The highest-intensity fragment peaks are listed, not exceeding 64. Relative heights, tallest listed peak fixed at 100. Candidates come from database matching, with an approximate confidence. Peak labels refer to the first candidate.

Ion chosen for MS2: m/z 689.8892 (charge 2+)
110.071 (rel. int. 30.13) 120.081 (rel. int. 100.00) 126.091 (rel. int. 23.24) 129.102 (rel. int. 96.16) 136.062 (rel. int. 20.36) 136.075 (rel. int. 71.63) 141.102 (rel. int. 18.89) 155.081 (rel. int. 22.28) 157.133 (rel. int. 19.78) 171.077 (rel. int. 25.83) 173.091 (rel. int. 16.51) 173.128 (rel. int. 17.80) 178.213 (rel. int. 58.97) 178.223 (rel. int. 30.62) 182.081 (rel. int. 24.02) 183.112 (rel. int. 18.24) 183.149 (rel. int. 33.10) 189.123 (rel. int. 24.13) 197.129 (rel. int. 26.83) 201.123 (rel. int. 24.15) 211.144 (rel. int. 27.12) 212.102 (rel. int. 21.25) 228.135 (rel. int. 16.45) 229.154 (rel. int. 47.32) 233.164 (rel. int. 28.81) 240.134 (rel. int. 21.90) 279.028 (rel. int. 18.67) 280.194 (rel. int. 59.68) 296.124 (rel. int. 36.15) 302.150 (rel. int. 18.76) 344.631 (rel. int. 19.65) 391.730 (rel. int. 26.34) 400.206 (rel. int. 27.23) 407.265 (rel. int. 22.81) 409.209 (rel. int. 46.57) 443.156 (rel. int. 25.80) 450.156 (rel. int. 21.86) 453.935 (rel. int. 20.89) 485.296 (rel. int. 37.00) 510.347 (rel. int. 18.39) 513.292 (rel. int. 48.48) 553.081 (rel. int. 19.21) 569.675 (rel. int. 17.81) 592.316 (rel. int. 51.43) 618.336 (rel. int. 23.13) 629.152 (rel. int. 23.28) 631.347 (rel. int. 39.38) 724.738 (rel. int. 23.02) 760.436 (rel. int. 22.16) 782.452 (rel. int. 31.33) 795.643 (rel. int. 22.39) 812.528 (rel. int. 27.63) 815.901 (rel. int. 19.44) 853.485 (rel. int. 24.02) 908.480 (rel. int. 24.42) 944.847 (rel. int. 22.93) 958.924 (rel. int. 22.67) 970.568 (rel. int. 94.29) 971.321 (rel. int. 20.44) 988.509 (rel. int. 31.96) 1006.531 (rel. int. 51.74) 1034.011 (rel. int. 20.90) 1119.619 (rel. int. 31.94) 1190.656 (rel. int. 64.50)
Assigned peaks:
mz,ion
970.568,y10
1190.656,b12
1006.531,b10
409.209,b4
631.347,b13++
296.124,b3
988.509,b10-H2O
1119.619,b11
171.077,a2
189.123,y2
760.436,y8
Leading candidate: (pyro)-QSPLPLSRGSLAAV
Probability correct: 99%
Not ruled out: -
PTMs: cyclisation to pyroglutamate on the N-terminus
Chemical formula: C61H103N17O19
Intensity explained: 23%
Bonds covered: 7 of 13
Protein match: 2-oxoglutarate dehydrogenase complex component E1 (OGDH, Q02218)
Location: 94-107
Neutral mass: 1377.764 Da

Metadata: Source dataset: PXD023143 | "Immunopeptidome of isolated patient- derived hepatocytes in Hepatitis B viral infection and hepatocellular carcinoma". Sample organism: Homo sapiens. No protease was added before measurement. Mass spectrometer: Orbitrap Fusion Lumos. Fragmentation method: HCD.